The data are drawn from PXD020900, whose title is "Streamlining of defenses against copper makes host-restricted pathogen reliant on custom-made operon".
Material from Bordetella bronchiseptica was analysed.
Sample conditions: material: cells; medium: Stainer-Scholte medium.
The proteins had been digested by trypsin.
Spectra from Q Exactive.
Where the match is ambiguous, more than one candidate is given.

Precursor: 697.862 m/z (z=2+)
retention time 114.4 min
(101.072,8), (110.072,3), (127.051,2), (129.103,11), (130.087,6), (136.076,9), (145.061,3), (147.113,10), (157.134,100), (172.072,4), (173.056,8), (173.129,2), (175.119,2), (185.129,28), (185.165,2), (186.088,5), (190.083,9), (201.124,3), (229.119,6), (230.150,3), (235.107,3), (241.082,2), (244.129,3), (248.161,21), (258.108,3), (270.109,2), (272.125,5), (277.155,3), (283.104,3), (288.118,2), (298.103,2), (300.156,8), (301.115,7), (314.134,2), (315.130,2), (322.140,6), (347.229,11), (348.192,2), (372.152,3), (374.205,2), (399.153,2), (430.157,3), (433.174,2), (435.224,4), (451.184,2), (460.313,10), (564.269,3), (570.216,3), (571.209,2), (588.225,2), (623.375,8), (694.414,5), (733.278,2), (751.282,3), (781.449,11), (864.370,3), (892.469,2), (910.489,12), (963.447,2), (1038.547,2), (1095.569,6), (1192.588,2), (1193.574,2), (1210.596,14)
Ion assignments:
  147.113 y1
  248.161 y2
  347.229 y3
  460.313 y4
  623.375 y5
  694.414 y6
  781.449 y7
  910.489 y8
  1038.547 y9
  1095.569 y10
  1210.596 y11
  185.129 b2
  300.156 b3
  129.103 y1-18
  130.087 y1-17
  230.150 y2-18
  1192.588 y11-18
  1193.574 y11-17
  157.134 a2
  145.061 internal DG-28
  173.056 internal DG
  173.129 internal VT-28
  186.088 internal GQ
  201.124 internal VT
  229.119 internal ID
  235.107 internal AY
  258.108 internal QE
  270.109 internal ESA-18
  277.155 internal YL
  288.118 internal ESA
  301.115 internal DGQ
  315.130 internal GQE
  322.140 internal SAY
  348.192 internal AYL
  430.157 internal DGQE
  435.224 internal SAYL
  451.184 internal ESAY
  101.072 imm(Q)
  136.076 imm(Y)
Putative peptide: AIDGQESAYLVTK 0.99
Molecular formula: C61H99N15O22
Monoisotopic mass: 1393.7089 Da
Explained intensity: 84%
Precursor neutral mass: 1393.709 Da
Residues the ladder does not order: A1-I2